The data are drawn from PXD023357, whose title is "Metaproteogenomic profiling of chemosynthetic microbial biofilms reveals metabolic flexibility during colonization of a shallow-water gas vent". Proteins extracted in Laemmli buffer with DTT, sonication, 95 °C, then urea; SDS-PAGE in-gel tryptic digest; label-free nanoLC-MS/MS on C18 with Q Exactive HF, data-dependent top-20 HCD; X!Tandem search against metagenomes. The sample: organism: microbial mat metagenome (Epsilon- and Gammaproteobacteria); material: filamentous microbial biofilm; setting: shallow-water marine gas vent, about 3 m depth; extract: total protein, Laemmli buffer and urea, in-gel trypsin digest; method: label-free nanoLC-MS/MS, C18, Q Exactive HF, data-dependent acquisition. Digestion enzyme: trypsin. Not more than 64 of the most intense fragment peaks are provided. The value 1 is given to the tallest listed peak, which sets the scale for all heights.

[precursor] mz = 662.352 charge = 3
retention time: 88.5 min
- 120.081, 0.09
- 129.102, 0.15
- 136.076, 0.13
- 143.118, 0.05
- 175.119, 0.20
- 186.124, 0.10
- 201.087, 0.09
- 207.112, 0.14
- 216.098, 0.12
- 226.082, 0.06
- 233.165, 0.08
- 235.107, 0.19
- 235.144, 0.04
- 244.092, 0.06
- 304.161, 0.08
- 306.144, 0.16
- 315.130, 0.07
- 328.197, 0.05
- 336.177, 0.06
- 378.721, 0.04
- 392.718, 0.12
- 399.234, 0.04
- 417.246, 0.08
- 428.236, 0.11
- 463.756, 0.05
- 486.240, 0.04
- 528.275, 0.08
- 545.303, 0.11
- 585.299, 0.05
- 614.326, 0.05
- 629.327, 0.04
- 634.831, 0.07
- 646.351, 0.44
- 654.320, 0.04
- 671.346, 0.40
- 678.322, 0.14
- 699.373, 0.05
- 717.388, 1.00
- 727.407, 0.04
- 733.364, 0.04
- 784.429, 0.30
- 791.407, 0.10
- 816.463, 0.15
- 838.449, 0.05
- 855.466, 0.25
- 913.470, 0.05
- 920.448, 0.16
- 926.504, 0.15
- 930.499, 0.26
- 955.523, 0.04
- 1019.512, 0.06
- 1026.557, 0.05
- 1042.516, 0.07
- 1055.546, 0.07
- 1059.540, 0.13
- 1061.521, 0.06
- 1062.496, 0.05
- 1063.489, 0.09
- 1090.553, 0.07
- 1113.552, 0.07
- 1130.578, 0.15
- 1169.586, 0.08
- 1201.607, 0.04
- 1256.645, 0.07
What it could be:
- KAQASGQLAAENVATQLER | 99%
Calculated monoisotopic mass: 1984.0338 Da; Matched intensity: 70%; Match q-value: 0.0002
Explained peaks:
m/z 175.119: y(1)
m/z 201.087: internal AE
m/z 216.098: internal ASG
m/z 226.082: internal EN-H2O
m/z 244.092: internal EN
m/z 304.161: y(2)
m/z 315.130: internal AEN
m/z 328.197: b(3)
m/z 336.177: b(7)++
m/z 392.718: b(8)++
m/z 399.234: b(4)
m/z 417.246: y(3)
m/z 428.236: b(9)++
m/z 463.756: b(10)++
m/z 528.275: b(11)++
m/z 545.303: y(4)
m/z 585.299: b(12)++
m/z 629.327: y(5)-NH3
m/z 634.831: b(13)++
m/z 646.351: y(5)
m/z 654.320: b(7)-NH3
m/z 671.346: b(7)
m/z 699.373: y(6)-H2O
m/z 717.388: y(6)
m/z 784.429: b(8)
m/z 816.463: y(7)
m/z 855.466: b(9)
m/z 913.470: y(8)-NH3
m/z 926.504: b(10)
m/z 930.499: y(8)
m/z 1042.516: y(9)-NH3
m/z 1055.546: b(11)
m/z 1059.540: y(9)
m/z 1113.552: y(10)-NH3
m/z 1130.578: y(10)
m/z 1169.586: b(12)
m/z 1201.607: y(11)
Looks chimeric with: YAAVELGEM(ox)GIR, charge 2, m/z 662.83; its peaks: b(2) 235.107, b(3) 306.144, y(6) 678.322, y(7) 791.407, y(8) 920.448, y(9) 1019.512, y(10) 1090.553